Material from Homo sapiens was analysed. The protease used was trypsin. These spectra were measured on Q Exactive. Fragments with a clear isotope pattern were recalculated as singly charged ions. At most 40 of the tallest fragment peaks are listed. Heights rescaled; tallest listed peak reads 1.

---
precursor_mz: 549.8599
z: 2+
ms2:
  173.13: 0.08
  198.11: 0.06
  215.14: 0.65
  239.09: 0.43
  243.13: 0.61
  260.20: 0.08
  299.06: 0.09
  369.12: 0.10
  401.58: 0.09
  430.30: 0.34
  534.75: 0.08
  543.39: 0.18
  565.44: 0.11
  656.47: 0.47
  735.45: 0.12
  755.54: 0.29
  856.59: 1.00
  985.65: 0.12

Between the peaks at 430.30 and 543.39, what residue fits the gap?
A difference of 113.09 is observed; it matches leucine or isoleucine (L/I), residue mass 113.08.

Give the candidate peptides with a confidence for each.
LETVILGLLK (0.99)

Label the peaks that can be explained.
{"y2 +LK": 260.20, "y4 +GL": 430.30, "y5 +L": 543.39, "y6 +I": 656.47, "y7 +V": 755.54, "y8 +T": 856.59, "b2 +LE": 243.13, "a2": 215.14}

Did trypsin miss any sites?
Zero missed sites.

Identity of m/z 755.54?
For m/z 755.54, the assignment is y7: the last 7 residues (VILGLLK), charge 1+.

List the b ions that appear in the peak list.
b2.